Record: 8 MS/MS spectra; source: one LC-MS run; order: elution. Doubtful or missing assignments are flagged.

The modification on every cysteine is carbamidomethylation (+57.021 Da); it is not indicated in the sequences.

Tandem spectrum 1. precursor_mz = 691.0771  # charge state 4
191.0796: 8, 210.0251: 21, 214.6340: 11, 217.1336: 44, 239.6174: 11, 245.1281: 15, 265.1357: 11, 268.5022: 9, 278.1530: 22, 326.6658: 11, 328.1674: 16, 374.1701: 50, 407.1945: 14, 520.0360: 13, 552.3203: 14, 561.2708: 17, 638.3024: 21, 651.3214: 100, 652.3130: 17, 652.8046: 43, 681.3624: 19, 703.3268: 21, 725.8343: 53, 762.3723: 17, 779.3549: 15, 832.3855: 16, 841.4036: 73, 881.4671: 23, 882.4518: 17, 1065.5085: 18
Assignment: WGKEEREHNHFPFTQGQPFEMK with an M+2 precursor
Reliability: weak, 60%
Close rivals: none in contention
Matched peaks: y2 278.1530 | int PFE 374.1701 | y3 407.1945 | y5 651.3214 | b11++ 725.8343 | y9 1065.5085

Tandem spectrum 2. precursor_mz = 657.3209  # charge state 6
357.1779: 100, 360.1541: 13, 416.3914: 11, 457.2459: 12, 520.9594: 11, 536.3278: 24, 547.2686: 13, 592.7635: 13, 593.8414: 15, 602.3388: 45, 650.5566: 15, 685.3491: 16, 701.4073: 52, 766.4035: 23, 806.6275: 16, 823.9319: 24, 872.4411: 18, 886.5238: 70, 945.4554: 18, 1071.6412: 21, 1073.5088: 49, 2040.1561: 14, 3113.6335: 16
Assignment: VEQVPFDASTLHSNNNMAAQHNMVDDGKGKVQIWR with an M+2 precursor
Reliability: weak, 50%
Close rivals: none in contention
Matched peaks: b3 357.1779 | int PFD 360.1541 | y9++ 536.3278 | y10++ 593.8414 | y4 602.3388 | y5 701.4073 | y13++ 766.4035 | y7 886.5238 | y9 1071.6412

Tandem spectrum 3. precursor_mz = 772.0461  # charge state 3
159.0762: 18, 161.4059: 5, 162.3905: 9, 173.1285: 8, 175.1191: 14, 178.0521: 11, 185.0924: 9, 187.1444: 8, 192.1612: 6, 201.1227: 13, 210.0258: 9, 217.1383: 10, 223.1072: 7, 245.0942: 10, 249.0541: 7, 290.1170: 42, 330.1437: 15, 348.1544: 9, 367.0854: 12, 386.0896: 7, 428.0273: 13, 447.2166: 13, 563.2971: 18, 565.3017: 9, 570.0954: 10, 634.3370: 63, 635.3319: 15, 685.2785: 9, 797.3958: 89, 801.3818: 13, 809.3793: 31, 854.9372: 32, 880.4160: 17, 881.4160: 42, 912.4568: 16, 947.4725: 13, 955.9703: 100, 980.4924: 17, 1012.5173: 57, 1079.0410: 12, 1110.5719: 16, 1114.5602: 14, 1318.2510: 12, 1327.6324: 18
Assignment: TGMLSDVDRLDNAKYAVSMAR with an M+1 precursor
Reliability: very strong, 99%
Close rivals: none in contention
Matched peaks: b2 159.0762 | int LS-CO 173.1285 | y1 175.1191 | int LS 201.1227 | b3 290.1170 | y5 563.2971 | y6 634.3370 | y7 797.3958 | y15++ 854.9372 | y16++ 912.4568 | y17++ 955.9703 | y18++ 1012.5173 | y10 1110.5719

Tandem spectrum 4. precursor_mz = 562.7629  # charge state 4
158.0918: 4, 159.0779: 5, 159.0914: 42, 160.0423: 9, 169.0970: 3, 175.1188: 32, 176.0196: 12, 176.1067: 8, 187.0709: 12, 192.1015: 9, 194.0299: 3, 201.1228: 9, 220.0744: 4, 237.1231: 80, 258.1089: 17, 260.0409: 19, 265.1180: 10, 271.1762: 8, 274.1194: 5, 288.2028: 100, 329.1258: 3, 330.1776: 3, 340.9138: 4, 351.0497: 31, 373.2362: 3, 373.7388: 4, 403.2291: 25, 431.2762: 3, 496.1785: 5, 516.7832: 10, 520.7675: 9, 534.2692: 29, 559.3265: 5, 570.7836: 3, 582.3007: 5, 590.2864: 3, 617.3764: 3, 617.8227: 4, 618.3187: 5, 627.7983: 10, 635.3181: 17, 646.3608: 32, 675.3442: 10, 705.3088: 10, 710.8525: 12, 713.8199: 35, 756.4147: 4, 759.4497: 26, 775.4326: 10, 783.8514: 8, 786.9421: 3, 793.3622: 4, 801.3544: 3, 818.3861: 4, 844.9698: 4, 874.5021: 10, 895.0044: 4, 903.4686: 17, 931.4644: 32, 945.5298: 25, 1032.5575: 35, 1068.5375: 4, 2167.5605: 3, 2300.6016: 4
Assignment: CSVIRDSLHADGDWTMDIR with an M+1 precursor
Reliability: very strong, 99%
Close rivals: none in contention
Matched peaks: y1-NH3 158.0918 | int AD-CO 159.0779 | Imm-W 159.0914 | y1 175.1188 | int AD 187.0709 | int SL 201.1228 | a2 220.0744 | y2-NH3 271.1762 | y2 288.2028 | b3-H2O 329.1258 | y3 403.2291 | y4 534.2692 | b11++ 627.7983 | y5 635.3181 | b13-NH3++ 705.3088 | b13++ 713.8199 | b7-NH3 801.3544 | b7 818.3861 | a8 903.4686 | b8 931.4644

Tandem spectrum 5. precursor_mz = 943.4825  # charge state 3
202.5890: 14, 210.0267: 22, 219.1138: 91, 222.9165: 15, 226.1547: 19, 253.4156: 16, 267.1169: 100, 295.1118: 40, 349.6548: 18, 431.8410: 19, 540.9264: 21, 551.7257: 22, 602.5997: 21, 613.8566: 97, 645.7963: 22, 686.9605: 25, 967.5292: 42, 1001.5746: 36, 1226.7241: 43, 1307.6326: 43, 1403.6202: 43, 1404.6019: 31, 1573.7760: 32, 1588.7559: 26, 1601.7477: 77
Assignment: YMACCLLYRGDVVPKDVNSAIAAIK with an M+1 precursor
Reliability: weak, 55%
Close rivals: none in contention
Matched peaks: a2 267.1169 | b2 295.1118 | y10 1001.5746 | y12 1226.7241 | b13 1601.7477

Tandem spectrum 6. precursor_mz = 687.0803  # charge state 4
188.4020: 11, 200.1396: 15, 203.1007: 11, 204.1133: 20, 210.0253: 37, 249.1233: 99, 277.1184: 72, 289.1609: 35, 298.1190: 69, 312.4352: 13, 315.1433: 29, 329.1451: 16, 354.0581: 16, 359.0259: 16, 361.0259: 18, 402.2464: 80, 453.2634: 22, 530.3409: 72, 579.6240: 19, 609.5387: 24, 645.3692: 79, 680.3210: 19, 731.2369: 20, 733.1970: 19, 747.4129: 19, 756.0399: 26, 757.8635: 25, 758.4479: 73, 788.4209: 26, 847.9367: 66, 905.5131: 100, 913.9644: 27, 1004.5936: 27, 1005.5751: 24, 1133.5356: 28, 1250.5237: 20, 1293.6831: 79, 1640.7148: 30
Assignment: FEWQVNDMSDAKDSSVFIDKLGGR with an M+1 precursor
Reliability: strong, 90%
Close rivals: none in contention
Matched peaks: int AK 200.1396 | a2 249.1233 | b2 277.1184 | y3 289.1609 | int WQ 315.1433 | int VND 329.1451 | y4 402.2464 | y8++ 453.2634 | y5 530.3409 | y6 645.3692 | y7 758.4479 | y16++ 847.9367 | y8 905.5131 | y9 1004.5936 | y12 1293.6831

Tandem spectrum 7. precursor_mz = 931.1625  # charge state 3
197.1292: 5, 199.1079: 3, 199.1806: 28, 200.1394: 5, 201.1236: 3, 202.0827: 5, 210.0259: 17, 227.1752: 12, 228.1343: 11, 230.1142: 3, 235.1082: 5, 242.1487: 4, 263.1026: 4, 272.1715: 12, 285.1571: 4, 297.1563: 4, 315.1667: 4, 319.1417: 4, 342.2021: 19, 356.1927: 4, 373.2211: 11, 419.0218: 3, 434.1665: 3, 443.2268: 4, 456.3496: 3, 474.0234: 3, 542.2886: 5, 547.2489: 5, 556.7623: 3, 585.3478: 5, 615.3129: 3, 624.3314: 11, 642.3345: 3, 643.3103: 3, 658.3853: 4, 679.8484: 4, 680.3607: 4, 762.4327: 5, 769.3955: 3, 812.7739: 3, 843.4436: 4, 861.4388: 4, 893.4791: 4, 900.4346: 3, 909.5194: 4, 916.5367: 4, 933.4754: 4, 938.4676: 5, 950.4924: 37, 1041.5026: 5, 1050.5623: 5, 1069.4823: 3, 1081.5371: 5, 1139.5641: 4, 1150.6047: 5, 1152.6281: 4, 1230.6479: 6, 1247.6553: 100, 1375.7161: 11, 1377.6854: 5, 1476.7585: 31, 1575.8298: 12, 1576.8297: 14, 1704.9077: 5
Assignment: LLDFGNLSNLQVTQPTVGMNFKTPR with an M+1 precursor
Reliability: strong, 95%
Close rivals: none in contention
Matched peaks: int PT 199.1079 | a2 199.1806 | int NL-CO 200.1394 | int LS 201.1236 | int SN 202.0827 | b2 227.1752 | int NL 228.1343 | int TQ 230.1142 | int DF-CO 235.1082 | int LQ 242.1487 | int DF 263.1026 | y2 272.1715 | int GNL 285.1571 | int NLS-H2O 297.1563 | int NLS 315.1667 | int FGN 319.1417 | b3 342.2021 | y3-NH3 356.1927 | y3 373.2211 | int DFGN 434.1665 | int SNLQ 443.2268 | y11++ 624.3314 | b6-NH3 643.3103 | y12-NH3++ 679.8484 | y6 762.4327 | y15-H2O++ 843.4436 | y8 950.4924 | y10 1150.6047 | y11 1247.6553 | y12 1375.7161 | y13 1476.7585 | y14 1575.8298 | y14 M+1 1576.8297

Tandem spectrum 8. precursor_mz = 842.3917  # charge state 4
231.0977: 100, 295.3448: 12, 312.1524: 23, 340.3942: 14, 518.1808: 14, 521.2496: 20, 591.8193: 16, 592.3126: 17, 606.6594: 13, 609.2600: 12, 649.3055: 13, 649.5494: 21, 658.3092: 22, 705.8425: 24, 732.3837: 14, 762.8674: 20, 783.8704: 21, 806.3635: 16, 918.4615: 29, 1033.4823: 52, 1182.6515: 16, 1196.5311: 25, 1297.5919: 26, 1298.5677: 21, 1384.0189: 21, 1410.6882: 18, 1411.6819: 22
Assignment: TEVCSFTKDDDTATGAVGVLTYDLFHMQSR with an M+2 precursor
Reliability: strong, 90%
Close rivals: none in contention
Matched peaks: b2 231.0977 | b3-H2O 312.1524 | y4 521.2496 | y10++ 649.3055 | y5 658.3092 | y11++ 705.8425 | y7 918.4615 | y8 1033.4823 | y9 1196.5311 | y10 1297.5919 | y11 1410.6882 | y11 M+1 1411.6819

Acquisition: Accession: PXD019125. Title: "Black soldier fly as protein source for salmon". Sample source (organism): Salmo salar. The study tested how diets with graded levels of black soldier fly larvae meal or paste, replacing part of the protein of a fishmeal and plant protein control diet, affect gut health, immune response and the skin mucus proteome of pre-smolt Atlantic salmon. Seven diets (two controls, three larvae meal levels, two larvae paste levels) were fed to triplicate tanks for seven weeks, and skin mucus from three fish per diet was analysed by label-free proteomics. Sample conditions: material: skin mucus; time: 7 weeks of feeding. Cleaved with trypsin. Data were collected with HCD fragmentation on Q Exactive.